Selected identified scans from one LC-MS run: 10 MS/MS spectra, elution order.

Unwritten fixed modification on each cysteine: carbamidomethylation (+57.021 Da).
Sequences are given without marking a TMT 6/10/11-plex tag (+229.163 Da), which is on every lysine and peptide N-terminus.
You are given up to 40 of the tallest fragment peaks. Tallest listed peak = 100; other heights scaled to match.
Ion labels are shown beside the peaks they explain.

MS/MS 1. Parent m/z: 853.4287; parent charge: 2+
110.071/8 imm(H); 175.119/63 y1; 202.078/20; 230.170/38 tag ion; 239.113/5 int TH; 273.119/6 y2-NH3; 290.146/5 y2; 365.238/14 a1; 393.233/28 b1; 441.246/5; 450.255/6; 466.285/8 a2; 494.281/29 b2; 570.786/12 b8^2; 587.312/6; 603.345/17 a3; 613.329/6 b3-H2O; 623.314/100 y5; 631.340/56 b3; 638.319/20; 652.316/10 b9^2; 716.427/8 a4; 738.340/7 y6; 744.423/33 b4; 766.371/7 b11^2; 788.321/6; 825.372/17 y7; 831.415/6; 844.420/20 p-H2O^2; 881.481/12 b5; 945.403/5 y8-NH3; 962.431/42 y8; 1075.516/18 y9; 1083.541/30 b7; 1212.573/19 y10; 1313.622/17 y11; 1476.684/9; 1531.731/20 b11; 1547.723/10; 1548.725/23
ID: YTHIHSDGYIDR
Match confidence: confident
Monoisotopic mass: 1704.8423 Da
Protein: TonB-dependent receptor (EU348_13120, A0A411DNY0)

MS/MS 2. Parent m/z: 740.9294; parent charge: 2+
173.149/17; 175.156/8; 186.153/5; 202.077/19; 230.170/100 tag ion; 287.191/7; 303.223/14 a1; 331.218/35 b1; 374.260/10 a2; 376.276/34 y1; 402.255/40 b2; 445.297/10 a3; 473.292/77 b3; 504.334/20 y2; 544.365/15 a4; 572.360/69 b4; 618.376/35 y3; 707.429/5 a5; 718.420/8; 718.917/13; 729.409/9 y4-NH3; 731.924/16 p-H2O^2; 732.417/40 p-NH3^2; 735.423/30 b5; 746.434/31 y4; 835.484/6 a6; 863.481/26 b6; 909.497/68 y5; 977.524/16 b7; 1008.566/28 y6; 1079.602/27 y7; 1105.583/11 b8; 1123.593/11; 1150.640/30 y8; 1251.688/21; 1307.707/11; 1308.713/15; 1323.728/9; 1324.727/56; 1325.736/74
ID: TAAVYQNQK
Match confidence: confident
Monoisotopic mass: 1479.8451 Da
Protein: Amino acid adenylation domain-containing protein (EU348_18460, A0A411DRQ5)

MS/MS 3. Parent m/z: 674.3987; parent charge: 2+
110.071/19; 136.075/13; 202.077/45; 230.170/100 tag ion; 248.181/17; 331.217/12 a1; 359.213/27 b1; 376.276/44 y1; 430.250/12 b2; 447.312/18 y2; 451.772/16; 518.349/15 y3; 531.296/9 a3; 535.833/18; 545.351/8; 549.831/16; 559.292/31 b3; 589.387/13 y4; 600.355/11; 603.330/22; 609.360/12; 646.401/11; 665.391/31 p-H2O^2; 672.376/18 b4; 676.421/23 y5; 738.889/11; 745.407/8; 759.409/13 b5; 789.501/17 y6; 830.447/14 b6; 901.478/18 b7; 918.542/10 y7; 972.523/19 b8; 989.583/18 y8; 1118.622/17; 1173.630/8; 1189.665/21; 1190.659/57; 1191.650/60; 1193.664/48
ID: EAELSAAAK
Match confidence: confident
Monoisotopic mass: 1346.7811 Da
Protein: Uncharacterized protein (EG352_04105, A0A1Z3W0N0)

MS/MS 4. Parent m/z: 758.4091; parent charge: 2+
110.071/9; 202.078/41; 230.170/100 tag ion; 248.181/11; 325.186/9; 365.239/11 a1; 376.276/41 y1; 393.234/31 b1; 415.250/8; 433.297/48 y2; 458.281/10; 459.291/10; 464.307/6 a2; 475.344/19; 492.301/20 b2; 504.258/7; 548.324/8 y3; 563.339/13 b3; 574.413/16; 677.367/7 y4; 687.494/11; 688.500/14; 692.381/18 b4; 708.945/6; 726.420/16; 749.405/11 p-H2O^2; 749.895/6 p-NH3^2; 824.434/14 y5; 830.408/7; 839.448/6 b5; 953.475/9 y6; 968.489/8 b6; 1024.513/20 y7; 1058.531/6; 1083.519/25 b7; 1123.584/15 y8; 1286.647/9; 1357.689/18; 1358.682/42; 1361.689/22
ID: YVAEFEDGK
Match confidence: confident
Monoisotopic mass: 1514.8023 Da
Protein: Bifunctional aspartate kinase/homoserine dehydrogenase I (thrA, A0A411DK89)

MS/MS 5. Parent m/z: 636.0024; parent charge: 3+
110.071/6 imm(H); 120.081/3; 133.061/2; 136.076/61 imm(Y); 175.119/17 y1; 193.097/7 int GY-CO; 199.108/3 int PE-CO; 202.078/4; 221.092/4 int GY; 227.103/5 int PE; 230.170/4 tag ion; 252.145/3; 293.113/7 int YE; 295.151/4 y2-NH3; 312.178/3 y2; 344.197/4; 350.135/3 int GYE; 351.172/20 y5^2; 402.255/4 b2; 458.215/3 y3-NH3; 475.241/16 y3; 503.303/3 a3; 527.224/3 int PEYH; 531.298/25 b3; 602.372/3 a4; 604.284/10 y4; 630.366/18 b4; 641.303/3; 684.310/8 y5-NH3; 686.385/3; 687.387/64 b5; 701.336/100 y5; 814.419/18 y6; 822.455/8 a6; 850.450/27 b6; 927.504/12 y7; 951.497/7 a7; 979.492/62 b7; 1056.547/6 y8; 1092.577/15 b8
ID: TAEVGYELLPEYHR
Match confidence: confident
Monoisotopic mass: 1904.9835 Da
Protein: N-acetyltransferase (EU348_03765, A0A411DJ03)

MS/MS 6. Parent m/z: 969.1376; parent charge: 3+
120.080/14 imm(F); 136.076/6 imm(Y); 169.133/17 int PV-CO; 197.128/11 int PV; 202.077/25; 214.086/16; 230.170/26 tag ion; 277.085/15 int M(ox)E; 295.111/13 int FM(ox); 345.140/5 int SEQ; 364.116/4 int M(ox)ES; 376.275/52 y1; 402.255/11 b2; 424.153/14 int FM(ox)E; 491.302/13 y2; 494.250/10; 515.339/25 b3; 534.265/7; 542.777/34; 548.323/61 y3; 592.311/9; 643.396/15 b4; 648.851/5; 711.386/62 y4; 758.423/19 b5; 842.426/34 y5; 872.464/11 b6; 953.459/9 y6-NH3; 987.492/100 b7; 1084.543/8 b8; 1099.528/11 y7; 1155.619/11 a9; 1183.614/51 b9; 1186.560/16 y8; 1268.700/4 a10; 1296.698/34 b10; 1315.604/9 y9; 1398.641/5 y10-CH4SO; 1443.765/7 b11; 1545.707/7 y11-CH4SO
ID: TAIQDNDPVIFM(ox)ESEQMYGDK
Match confidence: confident
Monoisotopic mass: 2904.3927 Da

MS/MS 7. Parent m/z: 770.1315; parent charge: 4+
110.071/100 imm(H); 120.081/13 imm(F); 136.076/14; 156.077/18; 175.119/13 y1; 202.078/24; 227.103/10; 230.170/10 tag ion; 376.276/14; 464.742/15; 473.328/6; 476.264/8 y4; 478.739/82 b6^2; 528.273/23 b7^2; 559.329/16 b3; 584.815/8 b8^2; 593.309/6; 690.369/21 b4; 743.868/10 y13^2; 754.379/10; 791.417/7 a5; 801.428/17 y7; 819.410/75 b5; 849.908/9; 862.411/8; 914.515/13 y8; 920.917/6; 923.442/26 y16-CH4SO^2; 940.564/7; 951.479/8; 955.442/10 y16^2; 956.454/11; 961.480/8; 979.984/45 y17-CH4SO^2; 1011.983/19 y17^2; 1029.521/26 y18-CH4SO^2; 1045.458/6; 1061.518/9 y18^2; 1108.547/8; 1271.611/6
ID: ESIMEHVIFM(ox)EGERDDIPVEVAMR
Match confidence: confident
Monoisotopic mass: 3076.4871 Da
Protein: DNA gyrase subunit B (gyrB, A0A3G5Z5C6)

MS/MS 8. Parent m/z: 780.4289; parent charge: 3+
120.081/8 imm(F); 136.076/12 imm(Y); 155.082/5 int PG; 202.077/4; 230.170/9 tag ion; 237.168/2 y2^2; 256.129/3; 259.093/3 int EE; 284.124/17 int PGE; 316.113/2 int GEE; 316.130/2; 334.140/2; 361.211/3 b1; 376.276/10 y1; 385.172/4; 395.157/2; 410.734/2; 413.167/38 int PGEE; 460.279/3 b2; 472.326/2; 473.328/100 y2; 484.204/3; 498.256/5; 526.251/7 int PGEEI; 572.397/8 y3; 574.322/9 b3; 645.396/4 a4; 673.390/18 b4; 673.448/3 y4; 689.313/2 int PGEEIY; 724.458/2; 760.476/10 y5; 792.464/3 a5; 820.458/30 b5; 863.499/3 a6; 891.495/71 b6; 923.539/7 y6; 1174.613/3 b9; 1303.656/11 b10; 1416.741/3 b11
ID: MVNVFAPGEEIYSTVPK
Match confidence: confident
Monoisotopic mass: 2338.2649 Da

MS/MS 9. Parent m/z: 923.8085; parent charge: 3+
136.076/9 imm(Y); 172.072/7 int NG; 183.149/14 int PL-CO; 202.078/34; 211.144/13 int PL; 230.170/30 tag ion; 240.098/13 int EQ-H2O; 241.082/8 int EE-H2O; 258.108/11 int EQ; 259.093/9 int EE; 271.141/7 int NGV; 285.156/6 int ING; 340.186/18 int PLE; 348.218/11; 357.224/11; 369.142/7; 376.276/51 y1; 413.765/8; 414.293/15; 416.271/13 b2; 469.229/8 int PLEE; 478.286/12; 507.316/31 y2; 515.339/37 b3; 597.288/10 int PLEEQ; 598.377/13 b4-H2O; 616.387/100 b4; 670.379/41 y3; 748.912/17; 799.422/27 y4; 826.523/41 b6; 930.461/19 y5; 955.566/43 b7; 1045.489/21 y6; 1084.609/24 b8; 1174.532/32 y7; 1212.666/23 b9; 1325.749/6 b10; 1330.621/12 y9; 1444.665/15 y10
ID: SVVTPLEEQINGVEDMEYMK
Match confidence: confident
Monoisotopic mass: 2768.4018 Da
Protein: Efflux RND transporter permease subunit (EU348_18560, A0A411DRR7)

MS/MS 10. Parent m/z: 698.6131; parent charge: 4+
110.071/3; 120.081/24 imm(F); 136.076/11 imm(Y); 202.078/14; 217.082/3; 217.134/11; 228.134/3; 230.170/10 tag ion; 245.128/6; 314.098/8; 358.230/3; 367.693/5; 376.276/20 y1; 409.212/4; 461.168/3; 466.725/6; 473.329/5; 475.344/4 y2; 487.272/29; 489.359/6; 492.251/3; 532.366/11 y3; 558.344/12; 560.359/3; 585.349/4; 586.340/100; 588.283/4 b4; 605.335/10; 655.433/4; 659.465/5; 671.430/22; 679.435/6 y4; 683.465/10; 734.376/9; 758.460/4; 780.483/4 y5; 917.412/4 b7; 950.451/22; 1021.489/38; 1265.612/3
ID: DGDATNNYNFGLNLSSVTFGVK
Match confidence: fairly confident
Monoisotopic mass: 2790.4230 Da
Protein: Porin family protein (EU348_02495, A0A411DI92)

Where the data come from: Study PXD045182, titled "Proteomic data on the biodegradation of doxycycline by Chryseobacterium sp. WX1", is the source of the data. The sample is from Chryseobacterium sp. P567. The sample was digested using trypsin. Spectra were acquired by HCD fragmentation; the instrument was Orbitrap Exploris 480.